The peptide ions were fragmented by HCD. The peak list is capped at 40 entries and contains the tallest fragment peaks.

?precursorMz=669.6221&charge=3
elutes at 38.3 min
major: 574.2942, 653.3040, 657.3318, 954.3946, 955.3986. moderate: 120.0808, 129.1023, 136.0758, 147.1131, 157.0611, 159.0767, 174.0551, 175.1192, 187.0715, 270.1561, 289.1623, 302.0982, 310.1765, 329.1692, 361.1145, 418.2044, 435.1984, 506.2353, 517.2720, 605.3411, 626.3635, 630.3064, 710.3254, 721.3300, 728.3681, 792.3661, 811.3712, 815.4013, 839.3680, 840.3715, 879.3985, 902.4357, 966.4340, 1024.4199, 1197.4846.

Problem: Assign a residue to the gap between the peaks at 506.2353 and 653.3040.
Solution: The gap is 147.0687, which matches phenylalanine (F), residue mass 147.0684.

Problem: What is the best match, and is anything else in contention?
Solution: RYDAFGEDSSSAM[Oxidation]GVENR
Est. probability: 99%

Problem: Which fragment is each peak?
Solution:
120.08: imm. F
136.08: imm. Y
159.08: int SA
175.12: y1
187.07: int DA
289.16: y2
302.10: int GED
418.20: y3
435.20: b3
506.24: b4
517.27: y4
574.29: y5
653.30: b5
657.33: y6-CH4SO
710.33: b6
721.33: y6
728.37: y7-CH4SO
792.37: y7
811.37: a7
815.40: y8-CH4SO
839.37: b7
840.37: b7 iso1
879.40: y8
902.44: y9-CH4SO
954.39: b8
955.40: b8 iso1
966.43: y9
1197.48: b11-H2O

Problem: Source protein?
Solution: Nucleolar protein 58 (NOP58, Q9Y2X3), residues 371 to 388.